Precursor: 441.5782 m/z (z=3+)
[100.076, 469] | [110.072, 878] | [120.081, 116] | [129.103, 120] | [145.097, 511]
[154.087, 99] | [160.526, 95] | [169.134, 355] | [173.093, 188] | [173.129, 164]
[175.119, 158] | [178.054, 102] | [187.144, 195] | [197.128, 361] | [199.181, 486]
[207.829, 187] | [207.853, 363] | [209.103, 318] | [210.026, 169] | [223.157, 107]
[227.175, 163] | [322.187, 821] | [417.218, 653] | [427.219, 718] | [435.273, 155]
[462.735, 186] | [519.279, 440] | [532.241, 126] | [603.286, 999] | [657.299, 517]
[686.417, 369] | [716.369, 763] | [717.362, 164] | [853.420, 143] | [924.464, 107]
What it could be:
#1 ATILAHLADAGNR	99%
Modifications: none
Elemental formula: C56H95N19O18
Monoisotopic mass: 1321.7102 Da
Backbone bonds with an ion: 9 of 12
Interpreted peaks:
mz,ion
110.072,immonium H
145.097,a2
173.093,b2
175.119,y1
199.181,internal-IL-CO
209.103,internal-AH
227.175,internal-IL
322.187,internal-LAH
417.218,y4
427.219,y8++
435.273,internal-ILAH
462.735,y9++
519.279,y10++
532.241,y5
603.286,y6
716.369,y7
853.420,y8
924.464,y9

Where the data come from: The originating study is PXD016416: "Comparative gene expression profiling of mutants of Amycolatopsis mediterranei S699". The analysed material came from Amycolatopsis mediterranei S699. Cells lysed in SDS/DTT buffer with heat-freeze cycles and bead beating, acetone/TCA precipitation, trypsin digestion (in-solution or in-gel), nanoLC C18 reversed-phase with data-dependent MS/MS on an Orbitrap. Recorded for this sample: material: cells. Digestion protease: trypsin. Instrument for these spectra: Q Exactive.